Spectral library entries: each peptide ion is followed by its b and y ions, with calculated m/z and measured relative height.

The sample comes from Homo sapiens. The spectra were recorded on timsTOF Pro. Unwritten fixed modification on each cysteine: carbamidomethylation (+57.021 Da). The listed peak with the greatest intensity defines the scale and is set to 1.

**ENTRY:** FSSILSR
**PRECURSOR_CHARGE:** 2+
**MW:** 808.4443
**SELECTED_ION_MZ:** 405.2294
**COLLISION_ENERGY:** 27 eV
# m/z intensità assegnazione
262.151 0.44 y2
375.235 0.41 y3
488.319 0.43 y4
575.351 0.49 y5
662.383 1.00 y6
END

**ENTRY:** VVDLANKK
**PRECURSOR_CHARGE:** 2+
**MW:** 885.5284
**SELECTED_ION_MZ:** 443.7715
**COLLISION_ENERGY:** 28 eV
# m/z intensità assegnazione
314.171 0.65 b3
389.251 0.49 y3
460.288 0.65 y4
573.372 0.59 y5
612.335 0.68 b6
688.399 1.00 y6
787.467 0.47 y7
END

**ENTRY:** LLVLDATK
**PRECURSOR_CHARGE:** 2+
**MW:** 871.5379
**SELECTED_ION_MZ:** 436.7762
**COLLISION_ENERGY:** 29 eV
# m/z intensità assegnazione
319.198 0.52 y3
434.225 0.72 y4
547.309 0.44 y5
646.377 0.52 y6
759.461 1.00 y7
END

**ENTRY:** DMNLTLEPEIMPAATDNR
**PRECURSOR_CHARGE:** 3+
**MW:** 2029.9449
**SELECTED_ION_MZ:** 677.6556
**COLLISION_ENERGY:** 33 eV
# m/z intensità assegnazione
289.162 0.60 y2
361.118 0.52 b3
372.685 0.64 y7++
474.202 0.27 b4
505.237 0.46 y4
575.249 0.12 b5
576.274 0.27 y5
607.795 0.48 y11++
647.311 0.25 y6
672.317 0.50 y12++
744.363 0.87 y7
817.376 0.38 b7
875.404 1.00 y8
914.429 0.10 b8
988.488 0.29 y9
1043.471 0.25 b9
1214.583 0.26 y11
1287.596 0.29 b11
END

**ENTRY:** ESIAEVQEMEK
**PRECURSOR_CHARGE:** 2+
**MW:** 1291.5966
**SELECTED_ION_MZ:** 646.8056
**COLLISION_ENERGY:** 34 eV
# m/z intensità assegnazione
217.082 0.98 b2
330.166 1.00 b3
401.203 0.78 b4
407.196 0.19 y3
664.297 0.46 y5
763.365 0.62 y6
892.408 0.92 y7
963.445 0.67 y8
1076.529 0.38 y9
1163.561 0.42 y10
END

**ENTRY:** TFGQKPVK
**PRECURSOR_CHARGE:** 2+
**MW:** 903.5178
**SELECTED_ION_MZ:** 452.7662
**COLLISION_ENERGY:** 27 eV
# m/z intensità assegnazione
343.234 0.15 y3
471.329 0.13 y4
599.388 0.17 y5
656.409 1.00 y6
659.351 0.18 b6
803.477 0.12 y7
END

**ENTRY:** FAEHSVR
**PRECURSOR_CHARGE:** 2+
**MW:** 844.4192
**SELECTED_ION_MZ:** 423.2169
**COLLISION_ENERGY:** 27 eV
# m/z intensità assegnazione
361.219 0.79 y3
498.278 1.00 y4
572.246 0.55 b5
627.321 0.45 y5
698.358 0.95 y6
END